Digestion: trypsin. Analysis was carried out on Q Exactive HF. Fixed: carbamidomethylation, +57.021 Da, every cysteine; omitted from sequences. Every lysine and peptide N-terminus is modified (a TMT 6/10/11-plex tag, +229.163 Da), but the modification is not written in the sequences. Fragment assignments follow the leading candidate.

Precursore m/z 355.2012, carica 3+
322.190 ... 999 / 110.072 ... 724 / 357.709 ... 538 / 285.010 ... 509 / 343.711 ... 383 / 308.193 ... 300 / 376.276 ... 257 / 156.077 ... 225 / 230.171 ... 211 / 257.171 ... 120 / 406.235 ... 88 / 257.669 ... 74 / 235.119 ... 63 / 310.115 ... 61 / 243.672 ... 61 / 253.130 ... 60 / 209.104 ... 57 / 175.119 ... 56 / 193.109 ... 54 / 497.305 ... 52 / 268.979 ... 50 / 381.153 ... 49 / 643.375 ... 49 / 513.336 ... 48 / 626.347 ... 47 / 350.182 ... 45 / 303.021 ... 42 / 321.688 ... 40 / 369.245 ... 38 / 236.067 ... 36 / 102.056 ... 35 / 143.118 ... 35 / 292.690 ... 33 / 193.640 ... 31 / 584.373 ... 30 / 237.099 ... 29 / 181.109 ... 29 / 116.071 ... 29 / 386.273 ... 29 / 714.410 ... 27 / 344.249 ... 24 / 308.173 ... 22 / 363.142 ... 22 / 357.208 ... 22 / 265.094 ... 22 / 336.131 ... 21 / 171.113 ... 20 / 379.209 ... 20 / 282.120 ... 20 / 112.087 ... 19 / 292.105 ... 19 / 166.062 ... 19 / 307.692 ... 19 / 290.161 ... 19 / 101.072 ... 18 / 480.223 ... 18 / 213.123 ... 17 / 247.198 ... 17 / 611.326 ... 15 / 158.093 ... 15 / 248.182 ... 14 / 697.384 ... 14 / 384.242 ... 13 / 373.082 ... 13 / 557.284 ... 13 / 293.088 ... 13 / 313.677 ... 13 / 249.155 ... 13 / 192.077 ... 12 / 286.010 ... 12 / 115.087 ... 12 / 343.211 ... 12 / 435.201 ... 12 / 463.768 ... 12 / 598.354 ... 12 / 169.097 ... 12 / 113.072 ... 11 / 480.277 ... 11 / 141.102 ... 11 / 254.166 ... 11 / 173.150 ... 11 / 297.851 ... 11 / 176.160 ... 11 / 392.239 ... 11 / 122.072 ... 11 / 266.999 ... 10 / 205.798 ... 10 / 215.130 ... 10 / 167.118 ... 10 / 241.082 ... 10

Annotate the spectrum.
y1 +H 156.077, y2 +P 253.130, y3 +P 350.182, b1 +R 386.273, b1^2+ 193.640, b2^2+ +Q 257.669, b3 +E 643.375, b3^2+ 322.190, b4 +A 714.410, b4^2+ 357.709, b5^2+ +P 406.235, y2-H2O 235.119, b2-NH3 497.305, b2-NH3^2+ 249.155, b3-NH3 626.347, b3-NH3^2+ 313.677, b4-NH3 697.384, internal AP-CO 141.102, internal AP 169.097, Imm-Q 101.072, Imm-E 102.056, Imm-H 110.072, Imm-R-NH3 112.087, intact tag 230.171

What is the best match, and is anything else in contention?
RQEAPPH
ID confidence: confident
Close rivals: none in contention

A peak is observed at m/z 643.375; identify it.
m/z 643.375 is due to b3, that is, the first 3 residues (RQE), charge 1+.

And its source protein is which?
Myosin-2 (Myh2, G3UW82), residues 148 to 154; it is shared, with other genes numbering 5.